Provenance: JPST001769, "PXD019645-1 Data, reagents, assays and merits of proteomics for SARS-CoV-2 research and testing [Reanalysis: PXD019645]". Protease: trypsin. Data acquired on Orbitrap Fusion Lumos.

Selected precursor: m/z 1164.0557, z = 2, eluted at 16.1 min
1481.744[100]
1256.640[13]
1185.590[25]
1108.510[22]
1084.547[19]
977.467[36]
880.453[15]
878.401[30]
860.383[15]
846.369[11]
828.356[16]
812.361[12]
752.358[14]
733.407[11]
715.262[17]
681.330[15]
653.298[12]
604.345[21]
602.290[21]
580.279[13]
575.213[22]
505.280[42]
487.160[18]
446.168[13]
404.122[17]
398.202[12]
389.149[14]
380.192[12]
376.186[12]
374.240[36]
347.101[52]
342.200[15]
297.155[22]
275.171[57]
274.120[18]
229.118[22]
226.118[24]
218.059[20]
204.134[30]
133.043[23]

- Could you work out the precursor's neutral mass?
  Evaluating 2 × (m/z − 1.00728) gives 2326.097 Da.

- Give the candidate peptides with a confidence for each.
  LDIC[+57.0215]GEGTPQATGFFEVMVAGK
P(correct): 0.99

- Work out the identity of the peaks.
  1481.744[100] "y14"
1256.640[13] "y12"
1185.590[25] "y11"
1108.510[22] "n/a"
1084.547[19] "y10"
977.467[36] "n/a"
880.453[15] "y8"
878.401[30] "n/a"
860.383[15] "n/a"
846.369[11] "b8"
828.356[16] "b8-H2O"
812.361[12] "n/a"
752.358[14] "n/a"
733.407[11] "n/a"
715.262[17] "n/a"
681.330[15] "n/a"
653.298[12] "n/a"
604.345[21] "y6"
602.290[21] "internal-PQATGF"
580.279[13] "n/a"
575.213[22] "n/a"
505.280[42] "y5"
487.160[18] "n/a"
446.168[13] "internal-DIC[+57.0215]G"
404.122[17] "internal-C[+57.0215]GEG"
398.202[12] "internal-TPQA"
389.149[14] "internal-DIC[+57.0215]"
380.192[12] "n/a"
376.186[12] "internal-FEV"
374.240[36] "y4"
347.101[52] "internal-C[+57.0215]GE"
342.200[15] "b3"
297.155[22] "internal-PQA"
275.171[57] "y3"
274.120[18] "internal-IC[+57.0215]"
229.118[22] "b2"
226.118[24] "internal-PQ"
218.059[20] "internal-C[+57.0215]G"
204.134[30] "y2"
133.043[23] "C(cam) immonium"

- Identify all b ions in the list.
  b2, b3 and b8.